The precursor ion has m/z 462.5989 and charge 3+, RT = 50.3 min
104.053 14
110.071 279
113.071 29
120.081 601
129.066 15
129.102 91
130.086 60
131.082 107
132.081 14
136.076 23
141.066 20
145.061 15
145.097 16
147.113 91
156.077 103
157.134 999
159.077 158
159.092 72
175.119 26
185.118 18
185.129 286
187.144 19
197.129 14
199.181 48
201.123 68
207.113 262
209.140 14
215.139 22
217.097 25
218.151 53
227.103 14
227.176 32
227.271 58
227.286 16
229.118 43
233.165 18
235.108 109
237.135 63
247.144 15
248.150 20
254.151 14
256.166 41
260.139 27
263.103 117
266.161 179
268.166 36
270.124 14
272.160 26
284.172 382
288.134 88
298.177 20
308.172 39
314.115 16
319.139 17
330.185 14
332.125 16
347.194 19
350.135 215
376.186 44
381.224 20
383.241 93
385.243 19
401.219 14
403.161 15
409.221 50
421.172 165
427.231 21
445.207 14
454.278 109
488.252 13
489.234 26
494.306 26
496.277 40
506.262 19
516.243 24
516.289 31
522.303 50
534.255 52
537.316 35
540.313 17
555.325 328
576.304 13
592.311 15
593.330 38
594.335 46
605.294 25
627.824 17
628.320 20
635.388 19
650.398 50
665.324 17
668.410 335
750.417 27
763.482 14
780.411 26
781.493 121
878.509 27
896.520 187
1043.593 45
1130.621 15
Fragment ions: y1 +K (147.113), y2 +H (284.172), y3 +V (383.241), y4 +A (454.278), y5 +T (555.325), y6 +L (668.410), y7 +I (781.493), y8 +D (896.520), y9 +F (1043.593), y9++ (522.303), y10 +S (1130.621), b2 +AL (185.129), b3 +A (256.166), b6 +SFD (605.294), y1-H2O (129.102), y1-NH3 (130.086), y2-H2O (266.161), y5-H2O (537.316), y6-H2O (650.398), y7-H2O (763.482), y8-H2O (878.509), a2 (157.134), AS-CO internal (131.082), AS-H2O internal (141.066), AS internal (159.077), LT-CO internal (187.144), LT-H2O internal (197.129), IL-CO internal (199.181), DI-CO internal (201.123), SF-CO internal (207.113), VH-CO internal (209.140), LT internal (215.139), SF-H2O internal (217.097), IL internal (227.176), DI internal (229.118), SF internal (235.108), VH internal (237.135), LAS-H2O internal (254.151), FD internal (263.103), LAS internal (272.160), AVH internal (308.172), SFD-H2O internal (332.125), SFD internal (350.135), FDI internal (376.186), LTAV internal (385.243), TAVH internal (409.221), ASFD internal (421.172), imm(H) (110.071), imm(F) (120.081)
Best candidate: ALASFDILTAVHK
Confidence: confident
Mods: none; Formula: C64H104N16O18; Theoretical neutral mass: 1384.7715 Da; Explained intensity: 82%; Observed mass: 1384.775 Da; Order taken from the database: A1-L2

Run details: Digested with trypsin. Peptides were fragmented with HCD.